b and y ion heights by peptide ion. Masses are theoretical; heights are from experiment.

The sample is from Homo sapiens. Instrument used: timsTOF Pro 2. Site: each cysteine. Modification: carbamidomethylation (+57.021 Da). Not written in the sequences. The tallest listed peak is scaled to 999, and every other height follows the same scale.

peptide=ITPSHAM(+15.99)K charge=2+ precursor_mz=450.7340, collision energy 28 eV
(365.185,913) = y3+
(502.244,973) = y4+
(589.276,906) = y5+
(686.329,999) = y6+
(787.377,900) = y7+

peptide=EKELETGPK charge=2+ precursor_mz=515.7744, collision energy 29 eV
(301.187,631) = y3+
(387.187,511) = b3+
(402.235,664) = y4+
(531.277,571) = y5+
(644.361,500) = y6+
(773.404,999) = y7+

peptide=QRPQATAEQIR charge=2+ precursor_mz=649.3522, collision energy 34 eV
(717.389,818) = y6+
(788.426,563) = y7+
(882.443,790) = b8+
(916.485,999) = y8+
(1013.537,908) = y9+

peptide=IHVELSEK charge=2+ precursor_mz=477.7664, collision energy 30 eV
(251.150,302) = b2+
(350.219,373) = b3+
(363.187,697) = y3+
(476.271,272) = y4+
(479.261,999) = b4+
(592.345,813) = b5+
(605.314,467) = y5+
(679.377,382) = b6+
(704.383,489) = y6+
(841.441,385) = y7+